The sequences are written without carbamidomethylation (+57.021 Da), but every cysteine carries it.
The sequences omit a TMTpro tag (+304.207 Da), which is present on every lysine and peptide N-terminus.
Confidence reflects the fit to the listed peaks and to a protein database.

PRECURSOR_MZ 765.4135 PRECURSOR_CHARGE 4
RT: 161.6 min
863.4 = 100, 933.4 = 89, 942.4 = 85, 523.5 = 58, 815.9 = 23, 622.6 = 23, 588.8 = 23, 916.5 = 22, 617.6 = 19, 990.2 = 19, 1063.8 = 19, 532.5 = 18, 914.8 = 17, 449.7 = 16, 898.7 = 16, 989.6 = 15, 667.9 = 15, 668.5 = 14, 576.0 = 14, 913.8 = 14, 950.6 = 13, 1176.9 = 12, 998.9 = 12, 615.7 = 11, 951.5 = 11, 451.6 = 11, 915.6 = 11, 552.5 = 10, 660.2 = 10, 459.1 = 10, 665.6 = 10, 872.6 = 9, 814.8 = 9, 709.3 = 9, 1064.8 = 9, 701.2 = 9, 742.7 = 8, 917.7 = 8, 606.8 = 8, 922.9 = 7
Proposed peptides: {"ISYFTFIGTPVQATNMNDFKR": "99%"}
Monoisotopic mass: 3057.6243 Da | Mass error: +0.2 ppm | Intensity explained: 53% | Bonds covered: 8 of 20 | Organism: Homo sapiens | Neutral mass: 3057.625 Da
Identified fragments: 863.4 = y12 2+, 933.4 = y14-H2O 2+, 942.4 = y14 2+, 916.5 = b14 2+ or b5, 1063.8 = b6, 898.7 = b5-H2O, 668.5 = b3, 576.0 = y12 3+, 913.8 = y13 2+, 1176.9 = b7, 998.9 = y15 2+, 665.6 = y8 2+, 814.8 = y11 2+, 1064.8 = b6 iso1, 701.2 = y9 2+

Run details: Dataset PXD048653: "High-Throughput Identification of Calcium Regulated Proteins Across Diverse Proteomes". The sample material stems from Homo sapiens. HEK293T lysate mixed with EGTA, CaCl2, MgCl2 or both, heated 42-62 °C, soluble fraction collected; reduced, alkylated, SP3 cleanup, LysC/trypsin digestion, TMTpro labelling, fractionation; Orbitrap Eclipse LC-MS/MS. The protease used was trypsin. MS2 spectra: CID, acquired on Orbitrap Eclipse. Expect fragment mass errors of up to 0.5 m/z.